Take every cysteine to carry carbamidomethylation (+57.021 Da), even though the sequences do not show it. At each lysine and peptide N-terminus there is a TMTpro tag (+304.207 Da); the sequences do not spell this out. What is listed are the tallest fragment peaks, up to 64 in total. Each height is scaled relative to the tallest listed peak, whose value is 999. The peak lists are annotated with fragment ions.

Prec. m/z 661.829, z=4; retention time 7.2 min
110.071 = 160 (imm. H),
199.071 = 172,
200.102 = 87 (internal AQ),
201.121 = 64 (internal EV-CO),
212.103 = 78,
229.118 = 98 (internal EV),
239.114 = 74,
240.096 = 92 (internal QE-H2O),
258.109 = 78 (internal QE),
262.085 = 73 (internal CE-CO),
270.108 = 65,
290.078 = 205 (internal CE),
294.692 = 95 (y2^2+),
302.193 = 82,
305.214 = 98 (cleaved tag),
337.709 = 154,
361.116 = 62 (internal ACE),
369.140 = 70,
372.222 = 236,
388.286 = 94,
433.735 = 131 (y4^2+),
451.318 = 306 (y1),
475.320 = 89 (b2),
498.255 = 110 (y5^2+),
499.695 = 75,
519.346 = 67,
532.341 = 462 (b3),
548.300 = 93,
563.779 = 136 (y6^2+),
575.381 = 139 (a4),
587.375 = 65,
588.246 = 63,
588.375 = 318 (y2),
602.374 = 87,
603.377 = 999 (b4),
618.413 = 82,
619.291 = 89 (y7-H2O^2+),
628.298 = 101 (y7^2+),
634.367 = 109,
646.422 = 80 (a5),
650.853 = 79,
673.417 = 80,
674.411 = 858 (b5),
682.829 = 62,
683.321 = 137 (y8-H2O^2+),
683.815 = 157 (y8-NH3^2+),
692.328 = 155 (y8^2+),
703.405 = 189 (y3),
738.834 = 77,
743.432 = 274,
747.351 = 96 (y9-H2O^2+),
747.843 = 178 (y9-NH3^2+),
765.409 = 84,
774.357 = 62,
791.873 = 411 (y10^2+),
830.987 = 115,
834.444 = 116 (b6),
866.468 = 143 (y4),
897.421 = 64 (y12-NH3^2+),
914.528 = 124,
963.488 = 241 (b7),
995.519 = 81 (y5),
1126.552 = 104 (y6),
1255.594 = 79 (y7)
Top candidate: GLGAACEVAQQEMEYDHK [0.99]
PTMs: only the fixed ones
Calculated mass: 2643.2918 Da
Matched intensity: 73%
Backbone bonds with an ion: 15 of 17
Protein's organism: Homo sapiens
Order not fixed by the main ion series: G1-L2, A9-Q10

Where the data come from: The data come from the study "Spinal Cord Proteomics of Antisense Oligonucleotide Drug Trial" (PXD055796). The sample was sourced from Homo sapiens. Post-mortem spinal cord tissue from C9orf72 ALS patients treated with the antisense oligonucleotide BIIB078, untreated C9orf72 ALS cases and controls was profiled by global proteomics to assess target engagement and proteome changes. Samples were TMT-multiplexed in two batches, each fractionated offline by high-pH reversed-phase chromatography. Experimental condition: run type: fraction series; material: spinal cord tissue; extract: high-pH reversed-phase peptide fraction; fraction: 57. Proteins were digested with trypsin. Spectra from Orbitrap Astral, fragmentation method HCD.